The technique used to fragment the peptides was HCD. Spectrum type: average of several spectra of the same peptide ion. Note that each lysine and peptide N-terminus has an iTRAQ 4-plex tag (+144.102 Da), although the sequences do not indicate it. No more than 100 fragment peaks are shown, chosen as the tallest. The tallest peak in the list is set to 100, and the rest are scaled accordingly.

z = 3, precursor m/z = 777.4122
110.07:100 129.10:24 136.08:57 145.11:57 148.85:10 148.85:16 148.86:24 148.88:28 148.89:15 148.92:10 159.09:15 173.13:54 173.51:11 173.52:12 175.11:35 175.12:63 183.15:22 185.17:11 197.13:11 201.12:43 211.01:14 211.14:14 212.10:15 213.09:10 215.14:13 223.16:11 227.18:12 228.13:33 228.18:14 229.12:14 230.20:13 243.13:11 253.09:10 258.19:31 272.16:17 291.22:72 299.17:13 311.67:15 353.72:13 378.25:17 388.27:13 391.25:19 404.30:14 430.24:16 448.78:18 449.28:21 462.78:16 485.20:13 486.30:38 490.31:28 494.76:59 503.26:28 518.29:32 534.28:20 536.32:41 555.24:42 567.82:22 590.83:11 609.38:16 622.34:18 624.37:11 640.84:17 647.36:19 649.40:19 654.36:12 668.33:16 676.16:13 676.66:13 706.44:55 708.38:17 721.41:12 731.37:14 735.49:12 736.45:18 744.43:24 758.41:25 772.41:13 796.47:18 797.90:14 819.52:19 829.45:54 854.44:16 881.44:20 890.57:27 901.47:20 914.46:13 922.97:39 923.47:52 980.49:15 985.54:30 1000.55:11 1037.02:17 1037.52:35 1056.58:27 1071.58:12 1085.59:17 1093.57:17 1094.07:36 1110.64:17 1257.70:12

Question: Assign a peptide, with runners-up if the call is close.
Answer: IIDHLINYTDTRLDEQAR [99%]

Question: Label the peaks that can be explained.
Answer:
- immonium H, 110.07
- immonium Y, 136.08
- cleaved tag, 145.11
- y(1), 175.12
- a(1), 230.20
- b(1), 258.19
- b(3), 486.30
- y(8)^2, 494.76
- y(4), 503.26
- y(6), 731.37
- b(5), 736.45
- y(13)^2, 797.90
- y(14)^2, 854.44
- y(15)^2, 922.97
- y(15)^2 isotope, 923.47
- y(16)^2, 980.49
- y(17)^2, 1037.02
- y(17)^2 isotope, 1037.52